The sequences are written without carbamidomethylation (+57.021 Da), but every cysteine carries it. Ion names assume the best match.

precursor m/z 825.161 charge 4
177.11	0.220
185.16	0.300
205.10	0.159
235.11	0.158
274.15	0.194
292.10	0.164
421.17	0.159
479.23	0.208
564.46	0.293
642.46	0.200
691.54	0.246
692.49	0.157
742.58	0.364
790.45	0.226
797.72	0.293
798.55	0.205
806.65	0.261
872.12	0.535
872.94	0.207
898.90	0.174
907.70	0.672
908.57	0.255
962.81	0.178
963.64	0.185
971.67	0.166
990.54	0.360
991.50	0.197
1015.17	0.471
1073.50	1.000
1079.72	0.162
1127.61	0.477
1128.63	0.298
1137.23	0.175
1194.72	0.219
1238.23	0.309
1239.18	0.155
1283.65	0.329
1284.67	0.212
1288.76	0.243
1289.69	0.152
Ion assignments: y16²⁺ at 907.70 | y15²⁺ at 872.12 | y9 at 1127.61 | y18²⁺ at 1015.17 | y13²⁺ at 742.58 | y8 at 990.54 | y11 at 1283.65 | y22²⁺ at 1238.23 | y1 at 185.16 | y9 isotope at 1128.63 | y9²⁺ at 564.46 | y14²⁺ at 806.65 | y23²⁺ at 1288.76 | y6 at 790.45 | a2 at 177.11 | y21²⁺ at 1194.72 | y11 isotope at 1284.67 | y11²⁺ at 642.46 | y8 isotope at 991.50 | b3-H2O at 274.15 | y20²⁺ at 1137.23 | y17²⁺ at 971.67 | b3 at 292.10 | y19²⁺ at 1079.72 | b4-H2O at 421.17 | b2 at 205.10
Candidates: {"GFSFVAITSDDESQAMQTVGVHSIVQQLHR[Label:13C(6)15N(4)]": "99%"}
PTMs: a heavy SILAC label on R30 | Theoretical neutral mass: 3296.6123 Da | Explained intensity: 67% | Bonds covered: 18 of 29 | Protein: Ribosomal protein S6 kinase alpha-3 (RPS6KA3, P51812) | Protein positions: 384-413 | Organism: Homo sapiens | Precursor neutral mass: 3296.615 Da

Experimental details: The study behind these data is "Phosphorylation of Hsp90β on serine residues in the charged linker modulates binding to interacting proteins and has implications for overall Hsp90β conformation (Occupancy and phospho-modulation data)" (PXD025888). Sample species: Homo sapiens. Instrument | Orbitrap Fusion. MS2 resolution: low (0.5 m/z tolerance).